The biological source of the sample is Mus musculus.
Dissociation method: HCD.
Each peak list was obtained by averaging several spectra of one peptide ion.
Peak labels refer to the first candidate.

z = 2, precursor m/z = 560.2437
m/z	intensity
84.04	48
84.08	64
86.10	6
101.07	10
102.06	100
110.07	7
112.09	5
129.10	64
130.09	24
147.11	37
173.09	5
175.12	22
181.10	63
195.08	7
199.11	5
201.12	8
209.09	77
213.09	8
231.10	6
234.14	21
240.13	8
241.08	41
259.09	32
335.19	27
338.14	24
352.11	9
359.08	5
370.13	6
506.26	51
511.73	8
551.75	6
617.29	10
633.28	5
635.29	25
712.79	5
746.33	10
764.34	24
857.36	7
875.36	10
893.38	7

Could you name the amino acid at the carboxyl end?
K (lysine).

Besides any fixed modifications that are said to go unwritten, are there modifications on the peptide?
None.

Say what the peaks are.
* 84.04 = E-H2O immonium
* 84.08 = K-NH3 immonium
* 102.06 = a(1)
* 129.10 = y(1)-H2O
* 130.09 = y(1)-NH3
* 147.11 = y(1)
* 199.11 = a(2)
* 209.09 = b(2)-H2O
* 231.10 = internal-EE-CO
* 234.14 = y(2)
* 241.08 = internal-EE-H2O
* 259.09 = internal-EE
* 335.19 = y(3)
* 338.14 = b(3)-H2O
* 506.26 = y(5)
* 617.29 = y(6)-H2O
* 635.29 = y(6)
* 746.33 = y(7)-H2O
* 764.34 = y(7)
* 875.36 = y(8)-H2O
* 893.38 = y(8)

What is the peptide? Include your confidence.
EPEEEGNTSK
P(correct): 0.99
Other contenders: -